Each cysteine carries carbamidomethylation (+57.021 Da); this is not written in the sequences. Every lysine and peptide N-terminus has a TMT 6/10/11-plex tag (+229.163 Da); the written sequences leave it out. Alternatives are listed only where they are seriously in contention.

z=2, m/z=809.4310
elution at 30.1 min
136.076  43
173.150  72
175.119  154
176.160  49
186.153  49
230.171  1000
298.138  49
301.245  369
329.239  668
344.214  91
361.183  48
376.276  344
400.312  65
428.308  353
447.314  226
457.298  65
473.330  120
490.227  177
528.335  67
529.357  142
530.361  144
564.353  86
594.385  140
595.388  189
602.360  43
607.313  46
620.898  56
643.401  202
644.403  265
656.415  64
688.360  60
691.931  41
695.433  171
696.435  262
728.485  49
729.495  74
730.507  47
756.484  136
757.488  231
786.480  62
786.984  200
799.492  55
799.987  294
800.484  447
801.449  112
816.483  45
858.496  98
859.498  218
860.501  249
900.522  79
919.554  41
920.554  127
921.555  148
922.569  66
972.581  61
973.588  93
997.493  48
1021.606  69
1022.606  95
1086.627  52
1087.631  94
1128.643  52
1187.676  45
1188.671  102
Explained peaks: {"175.119": "y1", "361.183": "y3", "490.227": "y4", "344.214": "b1", "457.298": "b2", "528.335": "b3", "688.360": "b4", "801.449": "b5", "900.522": "b6", "230.171": "tag ion"}
Assignment: NLACLVIDEADR, 0.90
Chemical formula: C65[13C]4H117N18[15N]O23S | Monoisotopic mass: 1616.8395 Da | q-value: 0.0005 | Protein's organism: Chlamydomonas reinhardtii

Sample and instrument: In terms of species, the sample is from Chlamydomonas reinhardtii. The peptides result from digestion with trypsin. Acquisition details: instrument Orbitrap Fusion, fragmentation HCD.